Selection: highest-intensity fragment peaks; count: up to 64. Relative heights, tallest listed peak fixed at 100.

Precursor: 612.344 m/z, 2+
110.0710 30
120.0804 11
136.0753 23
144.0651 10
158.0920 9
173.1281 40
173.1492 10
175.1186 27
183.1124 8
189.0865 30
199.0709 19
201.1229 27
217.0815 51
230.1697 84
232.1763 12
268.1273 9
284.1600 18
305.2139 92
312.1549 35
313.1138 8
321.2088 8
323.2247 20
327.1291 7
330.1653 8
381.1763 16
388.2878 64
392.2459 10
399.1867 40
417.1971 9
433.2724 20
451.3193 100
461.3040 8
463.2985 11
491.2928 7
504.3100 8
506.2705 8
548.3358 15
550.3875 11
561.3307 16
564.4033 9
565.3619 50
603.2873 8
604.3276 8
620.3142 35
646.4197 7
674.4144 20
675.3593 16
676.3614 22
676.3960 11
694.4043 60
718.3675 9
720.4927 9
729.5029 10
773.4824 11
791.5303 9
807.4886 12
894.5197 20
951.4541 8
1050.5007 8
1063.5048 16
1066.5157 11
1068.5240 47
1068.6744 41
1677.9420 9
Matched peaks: a2 at 189.0865, b2-H2O at 199.0709, b2 at 217.0815, whole tag at 305.2139, b3-H2O at 312.1549, b3 at 330.1653, b4-H2O at 399.1867, b4 at 417.1971, y1 at 451.3193, y6++ at 504.3100, y2-NH3 at 548.3358, y2 at 565.3619, y3-H2O at 676.3960, y3 at 694.4043, y4 at 807.4886, y5 at 894.5197
Leading candidate: DTISIENK[TMTpro]
Confidence in the match: high, 99%
Mods: a TMTpro tag on K8
Elemental formula: C46[13C]7H91N11[15N]2O19
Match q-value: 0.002
From protein: Peptidyl-prolyl cis-trans isomerase FKBP9 (Fkbp9, Q9Z247)
Location: 258-265
Neutral mass: 1222.673 Da
Order not shown by the fragments: D1-T2

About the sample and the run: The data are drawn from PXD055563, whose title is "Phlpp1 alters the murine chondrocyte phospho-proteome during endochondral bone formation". The sample was obtained from Mus musculus. The protease here was trypsin. The mass spectrometer was Orbitrap Fusion Lumos.